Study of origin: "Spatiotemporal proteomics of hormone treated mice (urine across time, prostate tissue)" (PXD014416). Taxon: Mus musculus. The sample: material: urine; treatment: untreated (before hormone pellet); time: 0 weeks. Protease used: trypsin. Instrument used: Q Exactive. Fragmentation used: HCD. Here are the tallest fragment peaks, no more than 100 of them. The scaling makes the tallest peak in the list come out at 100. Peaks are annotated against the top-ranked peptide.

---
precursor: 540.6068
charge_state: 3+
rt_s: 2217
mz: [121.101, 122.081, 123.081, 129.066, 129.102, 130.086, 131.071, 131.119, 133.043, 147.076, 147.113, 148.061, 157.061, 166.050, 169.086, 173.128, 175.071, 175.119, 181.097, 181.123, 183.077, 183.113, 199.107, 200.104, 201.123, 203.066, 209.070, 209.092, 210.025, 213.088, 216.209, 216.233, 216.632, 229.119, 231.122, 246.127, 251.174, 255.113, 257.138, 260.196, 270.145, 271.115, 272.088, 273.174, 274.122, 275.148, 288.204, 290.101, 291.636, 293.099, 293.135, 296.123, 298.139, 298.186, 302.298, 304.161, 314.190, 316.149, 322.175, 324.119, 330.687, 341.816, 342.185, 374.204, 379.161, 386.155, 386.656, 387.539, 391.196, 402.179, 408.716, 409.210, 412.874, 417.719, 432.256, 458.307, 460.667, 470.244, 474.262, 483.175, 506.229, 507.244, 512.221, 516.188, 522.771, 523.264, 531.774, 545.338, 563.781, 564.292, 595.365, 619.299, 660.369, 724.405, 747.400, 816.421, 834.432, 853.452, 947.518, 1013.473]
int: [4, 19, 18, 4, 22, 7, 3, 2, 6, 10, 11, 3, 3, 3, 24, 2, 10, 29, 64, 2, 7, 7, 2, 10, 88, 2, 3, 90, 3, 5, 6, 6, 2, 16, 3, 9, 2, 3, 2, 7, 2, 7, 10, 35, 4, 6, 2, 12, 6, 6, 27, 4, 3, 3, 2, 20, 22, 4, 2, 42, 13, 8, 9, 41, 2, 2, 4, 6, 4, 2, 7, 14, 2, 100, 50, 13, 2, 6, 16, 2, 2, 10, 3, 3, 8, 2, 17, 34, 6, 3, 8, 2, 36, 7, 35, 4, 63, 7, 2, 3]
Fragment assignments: 175.12 (y1+), 660.37 (y5+), 330.69 (y5++), 747.40 (y6+), 374.20 (y6++), 834.43 (y7+), 417.72 (y7++), 947.52 (y8+), 474.26 (y8++), 531.77 (y9++), 229.12 (b2+), 322.18 (y5-NH3++), 816.42 (y7-H2O+), 408.72 (y7-H2O++), 409.21 (y7-NH3++), 522.77 (y9-H2O++), 523.26 (y9-NH3++), 201.12 (a2+), 316.15 (a3+)
Interpretation: EVDTLDISSIRDTR 0.90
Modifications: none
Elemental formula: C66H114N20O27
Calculated monoisotopic mass: 1618.8162 Da
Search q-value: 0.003
Organism: Mus musculus
Neutral mass: 1618.799 Da
Peptide ends: one end was not made by the enzyme
Order not fixed by the main ion series: E1-V2, D3-L5, I10-T13